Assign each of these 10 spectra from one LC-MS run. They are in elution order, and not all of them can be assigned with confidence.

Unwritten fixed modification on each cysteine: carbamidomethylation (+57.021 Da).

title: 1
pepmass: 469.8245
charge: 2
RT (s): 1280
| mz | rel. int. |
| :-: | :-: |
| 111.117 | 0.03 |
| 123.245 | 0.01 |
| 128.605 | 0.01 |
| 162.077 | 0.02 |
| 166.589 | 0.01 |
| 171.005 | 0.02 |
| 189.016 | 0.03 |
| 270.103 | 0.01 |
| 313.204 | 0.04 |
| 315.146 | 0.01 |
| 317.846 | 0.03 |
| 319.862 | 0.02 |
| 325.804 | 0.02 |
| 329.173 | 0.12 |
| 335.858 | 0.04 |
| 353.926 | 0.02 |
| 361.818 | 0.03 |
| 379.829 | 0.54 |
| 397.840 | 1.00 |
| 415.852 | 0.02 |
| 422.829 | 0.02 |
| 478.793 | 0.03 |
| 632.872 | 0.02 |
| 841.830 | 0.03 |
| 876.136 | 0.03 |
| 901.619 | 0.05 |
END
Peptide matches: none found

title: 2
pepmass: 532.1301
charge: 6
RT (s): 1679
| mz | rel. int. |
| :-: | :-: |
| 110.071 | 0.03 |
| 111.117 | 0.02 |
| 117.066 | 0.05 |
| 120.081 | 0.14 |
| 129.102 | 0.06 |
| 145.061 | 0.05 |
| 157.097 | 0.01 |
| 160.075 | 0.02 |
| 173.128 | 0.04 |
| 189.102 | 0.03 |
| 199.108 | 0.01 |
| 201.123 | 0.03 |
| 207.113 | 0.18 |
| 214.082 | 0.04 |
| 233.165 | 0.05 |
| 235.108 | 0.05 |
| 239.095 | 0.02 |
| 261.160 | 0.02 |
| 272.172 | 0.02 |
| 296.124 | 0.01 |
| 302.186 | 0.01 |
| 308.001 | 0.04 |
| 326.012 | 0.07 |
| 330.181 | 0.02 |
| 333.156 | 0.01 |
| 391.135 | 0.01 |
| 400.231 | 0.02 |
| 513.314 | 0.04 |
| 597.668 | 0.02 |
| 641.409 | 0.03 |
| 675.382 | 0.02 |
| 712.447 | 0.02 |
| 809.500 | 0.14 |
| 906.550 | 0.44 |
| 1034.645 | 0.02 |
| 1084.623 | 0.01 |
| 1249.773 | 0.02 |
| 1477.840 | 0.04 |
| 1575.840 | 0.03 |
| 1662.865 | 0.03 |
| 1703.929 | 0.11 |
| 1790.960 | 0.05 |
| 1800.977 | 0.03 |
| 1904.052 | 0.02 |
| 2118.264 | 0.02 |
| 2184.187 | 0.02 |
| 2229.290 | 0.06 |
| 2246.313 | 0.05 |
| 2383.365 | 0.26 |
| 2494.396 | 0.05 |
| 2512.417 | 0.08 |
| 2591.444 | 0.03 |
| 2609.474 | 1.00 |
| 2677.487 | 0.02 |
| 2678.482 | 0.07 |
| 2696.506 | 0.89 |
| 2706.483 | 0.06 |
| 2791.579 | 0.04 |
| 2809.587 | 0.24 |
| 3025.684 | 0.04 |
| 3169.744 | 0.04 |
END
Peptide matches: not identified

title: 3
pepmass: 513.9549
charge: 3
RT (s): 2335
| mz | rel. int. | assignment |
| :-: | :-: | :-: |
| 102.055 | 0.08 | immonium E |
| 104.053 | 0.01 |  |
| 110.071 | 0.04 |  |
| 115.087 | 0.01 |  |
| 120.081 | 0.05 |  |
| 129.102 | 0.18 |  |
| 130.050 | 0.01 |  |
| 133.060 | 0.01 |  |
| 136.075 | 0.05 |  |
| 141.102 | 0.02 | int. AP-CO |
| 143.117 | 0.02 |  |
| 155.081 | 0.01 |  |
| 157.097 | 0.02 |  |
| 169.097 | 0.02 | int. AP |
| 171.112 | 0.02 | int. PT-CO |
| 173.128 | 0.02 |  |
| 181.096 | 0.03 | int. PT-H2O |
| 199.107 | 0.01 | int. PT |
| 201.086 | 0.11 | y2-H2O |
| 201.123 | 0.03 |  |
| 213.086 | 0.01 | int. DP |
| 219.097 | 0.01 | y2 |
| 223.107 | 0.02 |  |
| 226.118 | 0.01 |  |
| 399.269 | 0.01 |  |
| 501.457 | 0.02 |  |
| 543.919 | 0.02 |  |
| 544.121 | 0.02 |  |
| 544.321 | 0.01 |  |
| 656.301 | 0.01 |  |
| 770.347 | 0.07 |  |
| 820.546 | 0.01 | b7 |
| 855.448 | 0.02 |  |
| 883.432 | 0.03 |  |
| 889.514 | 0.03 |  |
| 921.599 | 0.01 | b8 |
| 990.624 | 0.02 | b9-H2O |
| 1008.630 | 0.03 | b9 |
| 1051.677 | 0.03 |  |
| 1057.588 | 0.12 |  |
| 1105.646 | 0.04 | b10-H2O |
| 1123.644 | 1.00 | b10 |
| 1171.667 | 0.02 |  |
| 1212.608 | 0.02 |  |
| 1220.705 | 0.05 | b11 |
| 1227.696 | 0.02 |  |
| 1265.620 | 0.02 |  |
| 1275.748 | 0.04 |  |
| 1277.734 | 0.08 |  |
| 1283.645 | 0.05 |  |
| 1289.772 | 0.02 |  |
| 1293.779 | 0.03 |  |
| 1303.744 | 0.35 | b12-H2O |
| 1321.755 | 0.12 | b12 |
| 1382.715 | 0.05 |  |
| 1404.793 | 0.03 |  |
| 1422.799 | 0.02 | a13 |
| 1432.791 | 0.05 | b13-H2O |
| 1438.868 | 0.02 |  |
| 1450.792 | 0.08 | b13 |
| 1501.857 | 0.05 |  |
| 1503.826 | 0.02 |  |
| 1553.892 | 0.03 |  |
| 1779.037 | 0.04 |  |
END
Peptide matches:
1) LRRLAPITSDPTEA	95%

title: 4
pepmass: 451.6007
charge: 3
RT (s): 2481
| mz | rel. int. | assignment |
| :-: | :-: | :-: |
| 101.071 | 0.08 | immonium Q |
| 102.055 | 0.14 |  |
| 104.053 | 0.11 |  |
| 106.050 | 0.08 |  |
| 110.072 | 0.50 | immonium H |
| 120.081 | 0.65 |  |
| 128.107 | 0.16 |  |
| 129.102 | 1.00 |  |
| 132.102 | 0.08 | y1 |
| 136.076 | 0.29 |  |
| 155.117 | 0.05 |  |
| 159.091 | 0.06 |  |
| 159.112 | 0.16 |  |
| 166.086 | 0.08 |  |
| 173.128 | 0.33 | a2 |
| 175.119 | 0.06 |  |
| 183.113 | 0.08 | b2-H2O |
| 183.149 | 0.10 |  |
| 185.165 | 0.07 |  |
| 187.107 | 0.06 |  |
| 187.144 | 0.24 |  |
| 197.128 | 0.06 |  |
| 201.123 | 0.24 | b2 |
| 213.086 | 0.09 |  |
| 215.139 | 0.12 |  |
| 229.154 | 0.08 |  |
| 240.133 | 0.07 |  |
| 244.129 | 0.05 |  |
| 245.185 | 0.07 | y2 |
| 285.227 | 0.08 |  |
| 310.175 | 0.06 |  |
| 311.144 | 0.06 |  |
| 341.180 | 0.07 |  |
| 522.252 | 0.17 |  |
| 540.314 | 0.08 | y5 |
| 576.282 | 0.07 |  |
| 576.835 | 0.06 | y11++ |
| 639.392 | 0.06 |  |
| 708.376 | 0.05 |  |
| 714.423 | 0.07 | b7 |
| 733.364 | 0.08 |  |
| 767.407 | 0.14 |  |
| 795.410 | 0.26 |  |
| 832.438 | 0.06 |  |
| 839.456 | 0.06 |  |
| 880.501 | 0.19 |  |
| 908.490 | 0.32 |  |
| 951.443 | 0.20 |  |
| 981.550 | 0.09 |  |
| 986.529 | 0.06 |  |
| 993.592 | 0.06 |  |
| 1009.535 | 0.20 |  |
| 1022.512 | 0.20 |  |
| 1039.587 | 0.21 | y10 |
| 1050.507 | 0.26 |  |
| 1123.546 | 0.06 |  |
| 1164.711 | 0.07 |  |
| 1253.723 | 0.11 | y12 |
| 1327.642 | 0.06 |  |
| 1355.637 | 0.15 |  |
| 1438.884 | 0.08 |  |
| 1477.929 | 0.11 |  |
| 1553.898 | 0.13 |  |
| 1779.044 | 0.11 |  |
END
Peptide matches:
1) VTLSGQKVTGHIL	98%

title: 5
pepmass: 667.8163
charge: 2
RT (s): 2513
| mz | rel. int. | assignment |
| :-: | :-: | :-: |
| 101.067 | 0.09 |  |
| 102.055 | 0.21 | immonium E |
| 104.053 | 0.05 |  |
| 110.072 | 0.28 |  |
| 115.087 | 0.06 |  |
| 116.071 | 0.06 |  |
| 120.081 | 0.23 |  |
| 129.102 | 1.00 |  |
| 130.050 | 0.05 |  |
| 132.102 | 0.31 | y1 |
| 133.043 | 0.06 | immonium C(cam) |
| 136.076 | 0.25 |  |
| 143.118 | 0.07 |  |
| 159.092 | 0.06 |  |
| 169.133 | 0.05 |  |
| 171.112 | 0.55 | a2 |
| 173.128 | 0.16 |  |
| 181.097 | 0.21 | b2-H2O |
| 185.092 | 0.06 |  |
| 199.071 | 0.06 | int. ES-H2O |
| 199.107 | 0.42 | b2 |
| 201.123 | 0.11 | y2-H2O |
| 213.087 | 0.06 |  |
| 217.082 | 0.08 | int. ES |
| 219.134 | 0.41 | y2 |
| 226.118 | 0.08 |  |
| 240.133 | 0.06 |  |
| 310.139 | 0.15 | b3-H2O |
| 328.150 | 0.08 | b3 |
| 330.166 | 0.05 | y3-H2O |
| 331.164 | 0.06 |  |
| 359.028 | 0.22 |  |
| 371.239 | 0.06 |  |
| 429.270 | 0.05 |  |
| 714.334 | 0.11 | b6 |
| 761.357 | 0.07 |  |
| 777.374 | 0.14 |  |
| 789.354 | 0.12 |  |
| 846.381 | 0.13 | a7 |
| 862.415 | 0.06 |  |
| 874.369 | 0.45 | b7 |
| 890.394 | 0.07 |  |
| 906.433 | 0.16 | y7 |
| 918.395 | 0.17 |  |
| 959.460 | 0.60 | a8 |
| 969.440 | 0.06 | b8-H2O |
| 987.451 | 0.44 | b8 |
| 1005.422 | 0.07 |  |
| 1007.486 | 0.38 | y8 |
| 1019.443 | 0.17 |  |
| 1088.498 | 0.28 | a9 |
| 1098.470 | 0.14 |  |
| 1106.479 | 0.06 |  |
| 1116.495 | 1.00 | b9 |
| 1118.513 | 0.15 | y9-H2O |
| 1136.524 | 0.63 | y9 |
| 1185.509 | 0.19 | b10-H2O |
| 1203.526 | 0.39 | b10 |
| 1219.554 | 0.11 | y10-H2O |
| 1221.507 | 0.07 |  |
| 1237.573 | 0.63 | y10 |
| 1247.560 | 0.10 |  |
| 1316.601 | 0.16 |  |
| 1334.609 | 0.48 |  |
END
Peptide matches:
1) PTETERCIESL	99%

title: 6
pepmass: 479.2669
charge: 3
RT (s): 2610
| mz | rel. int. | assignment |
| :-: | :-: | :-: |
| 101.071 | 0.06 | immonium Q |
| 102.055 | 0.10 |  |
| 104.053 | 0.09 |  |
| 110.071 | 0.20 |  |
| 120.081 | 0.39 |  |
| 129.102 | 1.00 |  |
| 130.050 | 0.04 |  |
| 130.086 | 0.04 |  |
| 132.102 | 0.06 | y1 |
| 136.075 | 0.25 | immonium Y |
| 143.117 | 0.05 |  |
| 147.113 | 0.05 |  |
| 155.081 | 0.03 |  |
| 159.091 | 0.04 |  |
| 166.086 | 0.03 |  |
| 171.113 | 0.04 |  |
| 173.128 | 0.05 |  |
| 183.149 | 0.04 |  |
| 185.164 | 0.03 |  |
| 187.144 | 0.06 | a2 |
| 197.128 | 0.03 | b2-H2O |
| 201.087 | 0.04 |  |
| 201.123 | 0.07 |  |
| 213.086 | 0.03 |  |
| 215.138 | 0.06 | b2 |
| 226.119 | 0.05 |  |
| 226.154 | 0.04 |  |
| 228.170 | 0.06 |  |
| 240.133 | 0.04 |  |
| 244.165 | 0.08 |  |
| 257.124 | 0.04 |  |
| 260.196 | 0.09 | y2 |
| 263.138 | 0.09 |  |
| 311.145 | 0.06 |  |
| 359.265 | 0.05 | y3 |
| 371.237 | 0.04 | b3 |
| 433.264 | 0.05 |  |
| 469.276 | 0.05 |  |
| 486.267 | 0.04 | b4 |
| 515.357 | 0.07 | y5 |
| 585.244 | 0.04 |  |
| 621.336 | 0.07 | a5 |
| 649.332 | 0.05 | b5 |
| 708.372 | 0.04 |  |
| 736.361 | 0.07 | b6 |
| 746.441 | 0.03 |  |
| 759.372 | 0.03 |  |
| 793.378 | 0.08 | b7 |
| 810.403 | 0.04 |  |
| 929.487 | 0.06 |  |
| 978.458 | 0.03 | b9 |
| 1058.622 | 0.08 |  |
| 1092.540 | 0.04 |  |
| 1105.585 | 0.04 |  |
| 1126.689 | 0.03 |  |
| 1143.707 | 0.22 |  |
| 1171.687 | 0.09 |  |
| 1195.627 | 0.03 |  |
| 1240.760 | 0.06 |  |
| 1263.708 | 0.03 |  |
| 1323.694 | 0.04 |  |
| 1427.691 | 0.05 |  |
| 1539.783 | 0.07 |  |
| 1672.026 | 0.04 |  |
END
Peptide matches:
1) TLRDYSGQGVVKL	99%

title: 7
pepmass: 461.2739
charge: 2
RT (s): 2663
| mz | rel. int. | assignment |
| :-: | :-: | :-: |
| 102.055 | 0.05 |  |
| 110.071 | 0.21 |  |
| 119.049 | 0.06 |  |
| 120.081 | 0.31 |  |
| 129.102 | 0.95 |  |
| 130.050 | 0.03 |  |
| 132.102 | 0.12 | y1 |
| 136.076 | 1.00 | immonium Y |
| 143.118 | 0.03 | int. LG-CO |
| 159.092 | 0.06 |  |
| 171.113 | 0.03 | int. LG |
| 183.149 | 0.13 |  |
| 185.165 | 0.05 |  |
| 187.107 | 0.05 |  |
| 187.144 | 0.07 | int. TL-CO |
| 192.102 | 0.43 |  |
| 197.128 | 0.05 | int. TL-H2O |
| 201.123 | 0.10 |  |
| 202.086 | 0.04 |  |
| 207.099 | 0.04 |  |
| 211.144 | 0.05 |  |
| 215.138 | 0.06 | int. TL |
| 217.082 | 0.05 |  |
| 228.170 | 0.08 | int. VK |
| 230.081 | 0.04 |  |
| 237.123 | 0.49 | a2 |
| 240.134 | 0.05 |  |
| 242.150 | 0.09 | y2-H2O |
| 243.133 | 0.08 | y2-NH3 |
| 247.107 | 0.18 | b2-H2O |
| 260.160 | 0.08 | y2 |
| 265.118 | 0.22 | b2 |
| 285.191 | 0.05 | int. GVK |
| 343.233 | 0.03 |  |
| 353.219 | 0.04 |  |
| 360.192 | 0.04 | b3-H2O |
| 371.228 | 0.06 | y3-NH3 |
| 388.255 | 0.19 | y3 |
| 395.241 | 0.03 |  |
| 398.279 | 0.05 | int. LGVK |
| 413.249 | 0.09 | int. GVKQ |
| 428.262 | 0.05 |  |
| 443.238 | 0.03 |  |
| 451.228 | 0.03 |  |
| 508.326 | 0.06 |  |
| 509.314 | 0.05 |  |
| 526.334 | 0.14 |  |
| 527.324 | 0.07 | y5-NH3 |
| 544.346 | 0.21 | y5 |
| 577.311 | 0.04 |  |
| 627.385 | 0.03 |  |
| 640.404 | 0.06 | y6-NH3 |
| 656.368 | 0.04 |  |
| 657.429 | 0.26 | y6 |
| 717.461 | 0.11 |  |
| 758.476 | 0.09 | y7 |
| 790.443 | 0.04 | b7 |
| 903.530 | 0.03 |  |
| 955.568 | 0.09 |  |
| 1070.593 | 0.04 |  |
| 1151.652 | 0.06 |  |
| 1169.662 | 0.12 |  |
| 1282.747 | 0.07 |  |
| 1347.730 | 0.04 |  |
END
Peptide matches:
1) YTLGVKQL	95%

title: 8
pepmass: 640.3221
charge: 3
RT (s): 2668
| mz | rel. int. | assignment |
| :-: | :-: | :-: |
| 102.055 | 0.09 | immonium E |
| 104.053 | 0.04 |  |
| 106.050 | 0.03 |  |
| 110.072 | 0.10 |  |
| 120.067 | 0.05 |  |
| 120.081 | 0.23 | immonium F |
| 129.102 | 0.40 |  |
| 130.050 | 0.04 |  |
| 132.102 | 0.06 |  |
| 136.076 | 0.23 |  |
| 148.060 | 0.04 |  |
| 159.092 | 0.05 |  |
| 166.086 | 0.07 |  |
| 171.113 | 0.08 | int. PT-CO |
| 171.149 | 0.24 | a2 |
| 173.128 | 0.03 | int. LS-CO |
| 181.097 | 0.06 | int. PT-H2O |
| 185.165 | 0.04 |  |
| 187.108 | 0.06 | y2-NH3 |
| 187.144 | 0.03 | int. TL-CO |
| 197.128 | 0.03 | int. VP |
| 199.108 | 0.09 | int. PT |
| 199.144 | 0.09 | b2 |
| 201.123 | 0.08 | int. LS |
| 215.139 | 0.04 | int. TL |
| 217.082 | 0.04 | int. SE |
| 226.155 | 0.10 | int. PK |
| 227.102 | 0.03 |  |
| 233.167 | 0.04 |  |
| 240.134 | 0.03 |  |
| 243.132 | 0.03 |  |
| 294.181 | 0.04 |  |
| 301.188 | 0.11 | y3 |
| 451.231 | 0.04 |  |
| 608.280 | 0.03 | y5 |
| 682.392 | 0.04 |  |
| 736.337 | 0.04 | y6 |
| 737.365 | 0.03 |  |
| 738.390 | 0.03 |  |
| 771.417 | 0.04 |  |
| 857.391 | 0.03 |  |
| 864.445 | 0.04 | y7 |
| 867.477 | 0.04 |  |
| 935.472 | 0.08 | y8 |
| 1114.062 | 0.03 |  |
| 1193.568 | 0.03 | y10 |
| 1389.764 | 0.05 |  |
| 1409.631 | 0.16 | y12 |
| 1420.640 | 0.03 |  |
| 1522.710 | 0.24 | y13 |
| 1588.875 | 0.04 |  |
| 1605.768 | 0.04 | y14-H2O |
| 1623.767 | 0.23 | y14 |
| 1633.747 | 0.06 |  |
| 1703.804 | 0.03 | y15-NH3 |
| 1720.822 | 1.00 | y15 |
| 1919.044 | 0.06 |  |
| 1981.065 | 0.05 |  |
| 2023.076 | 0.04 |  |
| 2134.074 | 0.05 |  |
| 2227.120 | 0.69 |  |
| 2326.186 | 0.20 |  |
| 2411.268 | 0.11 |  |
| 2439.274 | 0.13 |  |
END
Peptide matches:
1) VVPTLSEEEAKQCFPKG	99%

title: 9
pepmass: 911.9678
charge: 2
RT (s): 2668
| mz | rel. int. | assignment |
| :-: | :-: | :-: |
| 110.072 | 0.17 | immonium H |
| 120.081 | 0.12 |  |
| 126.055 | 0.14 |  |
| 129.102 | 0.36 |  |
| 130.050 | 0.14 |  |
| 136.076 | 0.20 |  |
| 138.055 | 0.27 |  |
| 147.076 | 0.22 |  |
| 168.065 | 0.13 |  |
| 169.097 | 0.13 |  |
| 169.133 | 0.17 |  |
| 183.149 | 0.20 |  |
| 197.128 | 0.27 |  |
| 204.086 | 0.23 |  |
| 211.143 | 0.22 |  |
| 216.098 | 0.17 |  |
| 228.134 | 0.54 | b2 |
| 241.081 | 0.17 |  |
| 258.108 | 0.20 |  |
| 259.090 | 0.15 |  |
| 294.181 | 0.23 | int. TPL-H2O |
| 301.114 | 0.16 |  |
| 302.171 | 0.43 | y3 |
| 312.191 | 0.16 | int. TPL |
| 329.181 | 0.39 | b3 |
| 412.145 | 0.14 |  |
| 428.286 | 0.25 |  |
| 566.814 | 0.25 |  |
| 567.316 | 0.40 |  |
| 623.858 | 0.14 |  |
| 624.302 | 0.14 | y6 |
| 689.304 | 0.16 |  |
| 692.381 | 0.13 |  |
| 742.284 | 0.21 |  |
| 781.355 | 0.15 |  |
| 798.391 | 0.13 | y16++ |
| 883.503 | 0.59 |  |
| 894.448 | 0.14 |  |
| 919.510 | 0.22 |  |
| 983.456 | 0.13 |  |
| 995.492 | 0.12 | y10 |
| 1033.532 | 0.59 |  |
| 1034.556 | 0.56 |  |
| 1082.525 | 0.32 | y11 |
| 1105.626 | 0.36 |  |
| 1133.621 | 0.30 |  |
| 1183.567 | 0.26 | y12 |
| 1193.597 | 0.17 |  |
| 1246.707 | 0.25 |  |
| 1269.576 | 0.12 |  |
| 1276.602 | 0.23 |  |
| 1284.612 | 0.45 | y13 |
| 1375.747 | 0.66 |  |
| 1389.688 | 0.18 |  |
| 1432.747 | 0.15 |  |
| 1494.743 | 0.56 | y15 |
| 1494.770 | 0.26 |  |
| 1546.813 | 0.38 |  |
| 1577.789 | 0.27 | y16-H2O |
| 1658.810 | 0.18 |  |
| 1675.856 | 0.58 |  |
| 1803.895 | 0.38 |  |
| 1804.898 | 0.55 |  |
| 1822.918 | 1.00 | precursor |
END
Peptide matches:
1) INTPLTTSSGNLHGQPVS	90%

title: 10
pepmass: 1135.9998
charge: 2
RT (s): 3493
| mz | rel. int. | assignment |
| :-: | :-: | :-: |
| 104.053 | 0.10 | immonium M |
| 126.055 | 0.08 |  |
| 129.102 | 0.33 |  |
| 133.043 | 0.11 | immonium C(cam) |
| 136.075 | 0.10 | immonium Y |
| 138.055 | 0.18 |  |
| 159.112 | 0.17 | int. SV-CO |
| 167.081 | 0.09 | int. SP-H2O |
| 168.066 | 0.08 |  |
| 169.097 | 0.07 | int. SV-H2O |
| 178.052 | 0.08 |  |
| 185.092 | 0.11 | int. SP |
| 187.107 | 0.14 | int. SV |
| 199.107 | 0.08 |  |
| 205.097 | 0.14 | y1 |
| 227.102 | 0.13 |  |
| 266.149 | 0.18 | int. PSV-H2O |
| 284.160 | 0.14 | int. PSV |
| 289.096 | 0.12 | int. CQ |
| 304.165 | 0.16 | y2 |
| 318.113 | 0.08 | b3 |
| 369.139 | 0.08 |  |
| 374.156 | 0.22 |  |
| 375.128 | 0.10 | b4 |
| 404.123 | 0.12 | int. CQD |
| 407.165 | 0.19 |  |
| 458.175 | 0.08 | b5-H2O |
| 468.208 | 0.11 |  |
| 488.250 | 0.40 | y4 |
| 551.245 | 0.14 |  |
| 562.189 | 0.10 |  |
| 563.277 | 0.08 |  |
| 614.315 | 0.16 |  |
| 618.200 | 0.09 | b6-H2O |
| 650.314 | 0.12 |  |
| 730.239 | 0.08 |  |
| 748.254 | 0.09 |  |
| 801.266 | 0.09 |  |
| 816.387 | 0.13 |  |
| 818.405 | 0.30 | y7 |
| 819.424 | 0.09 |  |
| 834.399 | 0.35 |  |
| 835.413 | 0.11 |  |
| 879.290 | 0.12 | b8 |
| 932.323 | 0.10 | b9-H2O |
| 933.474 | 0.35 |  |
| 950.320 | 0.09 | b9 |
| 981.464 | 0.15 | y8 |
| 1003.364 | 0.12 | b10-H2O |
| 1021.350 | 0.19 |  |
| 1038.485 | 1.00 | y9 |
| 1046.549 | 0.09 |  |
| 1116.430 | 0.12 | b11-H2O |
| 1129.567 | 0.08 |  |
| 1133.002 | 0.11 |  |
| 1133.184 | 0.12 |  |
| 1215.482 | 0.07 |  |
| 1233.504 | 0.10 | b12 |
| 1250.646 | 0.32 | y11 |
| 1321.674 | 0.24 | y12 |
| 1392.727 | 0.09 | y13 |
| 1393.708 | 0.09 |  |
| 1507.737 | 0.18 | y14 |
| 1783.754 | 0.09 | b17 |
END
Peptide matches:
1) MADGTCQDAAIVGYKDSPSVW	90%

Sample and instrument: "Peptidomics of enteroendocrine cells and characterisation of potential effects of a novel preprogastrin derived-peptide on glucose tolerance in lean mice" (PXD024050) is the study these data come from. Sample source (organism): Mus musculus. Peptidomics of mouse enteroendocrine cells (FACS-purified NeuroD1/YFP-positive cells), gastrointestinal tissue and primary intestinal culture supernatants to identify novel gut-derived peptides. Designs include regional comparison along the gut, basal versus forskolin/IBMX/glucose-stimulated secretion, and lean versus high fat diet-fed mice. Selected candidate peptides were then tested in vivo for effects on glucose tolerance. These are peptides measured without any protease digest. The experiment used Q Exactive as its mass spectrometer.